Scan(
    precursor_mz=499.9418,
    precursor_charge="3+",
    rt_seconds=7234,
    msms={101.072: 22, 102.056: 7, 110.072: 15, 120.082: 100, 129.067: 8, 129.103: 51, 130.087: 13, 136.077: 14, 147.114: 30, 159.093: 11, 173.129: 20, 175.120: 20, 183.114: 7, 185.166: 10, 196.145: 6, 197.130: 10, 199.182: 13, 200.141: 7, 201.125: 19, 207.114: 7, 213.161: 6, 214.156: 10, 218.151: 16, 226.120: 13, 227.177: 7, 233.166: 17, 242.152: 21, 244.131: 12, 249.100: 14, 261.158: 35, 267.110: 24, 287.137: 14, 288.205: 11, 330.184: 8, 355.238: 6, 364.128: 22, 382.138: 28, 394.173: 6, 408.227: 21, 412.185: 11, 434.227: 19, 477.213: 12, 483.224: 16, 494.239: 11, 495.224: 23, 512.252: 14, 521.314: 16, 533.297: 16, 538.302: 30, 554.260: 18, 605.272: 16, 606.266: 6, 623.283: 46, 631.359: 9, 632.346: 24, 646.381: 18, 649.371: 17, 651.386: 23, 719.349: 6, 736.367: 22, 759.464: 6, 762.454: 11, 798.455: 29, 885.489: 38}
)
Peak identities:
101.072,Imm-Q
102.056,a1
110.072,Imm-H
120.082,Imm-F
129.103,y1-H2O
130.087,y1-NH3
147.114,y1
199.182,int(IL-CO)
214.156,int(LQ-CO)
227.177,int(IL)
242.152,int(LQ)
244.131,y2-NH3
249.100,b2-H2O
261.158,y2
267.110,b2
355.238,int(LQI)
364.128,b3-H2O
382.138,b3
408.227,y3
477.213,b4-H2O
494.239,int(HDLQ)
495.224,b4
521.314,y4
605.272,b5-H2O
623.283,b5
632.346,y5-NH3
649.371,y5
736.367,b6
762.454,y6
Possible identities:
* EHDLQILQLFNK (prob. 0.99)
Precursor error: +3.2 ppm
Bond coverage: 10 of 11
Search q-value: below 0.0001
Protein match: Ribosome biogenesis protein NSA1 (NSA1, Q5A2T0)
Residues: 164-175
Species: Candida albicans
Stretches of unproven order: E1-H2

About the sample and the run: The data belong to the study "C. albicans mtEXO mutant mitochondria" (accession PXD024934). Source species: Candida albicans. Conditions of this sample: material: isolated mitochondria; extract: FASP trypsin digest. Protein digestion was performed with trypsin. Run on LTQ Orbitrap Elite, fragmented with HCD.